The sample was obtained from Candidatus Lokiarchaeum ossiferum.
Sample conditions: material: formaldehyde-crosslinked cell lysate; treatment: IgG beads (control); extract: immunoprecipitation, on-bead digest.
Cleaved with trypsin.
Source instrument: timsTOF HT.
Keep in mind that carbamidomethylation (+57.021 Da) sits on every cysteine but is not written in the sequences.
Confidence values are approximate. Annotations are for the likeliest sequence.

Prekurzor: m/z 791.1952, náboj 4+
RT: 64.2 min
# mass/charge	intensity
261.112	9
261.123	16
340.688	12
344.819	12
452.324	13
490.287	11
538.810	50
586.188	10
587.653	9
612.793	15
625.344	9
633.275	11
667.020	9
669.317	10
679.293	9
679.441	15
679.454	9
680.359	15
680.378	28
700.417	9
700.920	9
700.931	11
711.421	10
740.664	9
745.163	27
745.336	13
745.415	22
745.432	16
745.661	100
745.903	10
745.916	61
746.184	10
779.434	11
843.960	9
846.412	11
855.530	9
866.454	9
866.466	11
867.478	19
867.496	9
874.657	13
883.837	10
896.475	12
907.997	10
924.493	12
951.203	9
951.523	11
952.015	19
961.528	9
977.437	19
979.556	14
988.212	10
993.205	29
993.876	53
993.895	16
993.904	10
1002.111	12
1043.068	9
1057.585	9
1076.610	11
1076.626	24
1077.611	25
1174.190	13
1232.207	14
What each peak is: y(5)^2 (340.688), y(8)^2 (490.287), y(9)^2 (538.810), y(5) (680.378), y(12)^2 (700.417), y(12)^2+i (700.920), y(18)^3 (711.421), y(26)^4 (745.163), y(26)^4+i (745.415), y(6) (779.434), y(7) (866.466), y(8)-H2O (961.528), y(8) (979.556), y(26)^3 (993.205), y(9) (1076.610)
Assignment: AIPYANADTIMFVNIKPIIPLSVYQNKK
Conf.: high, 90%
Close rivals: none
PTMs: none | Monoisotopic mass: 3160.7359 Da | Explained intensity: 25% | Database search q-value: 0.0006 | From protein: Indolepyruvate oxidoreductase subunit IorB (NEF87_005011, A0ABY6HZF7) | Species: Candidatus Lokiarchaeum | Neutral mass: 3160.752 Da | Residues whose order the peaks leave open: A1-I2, P3-I10, M11-K16, P17-I19, Y24-K28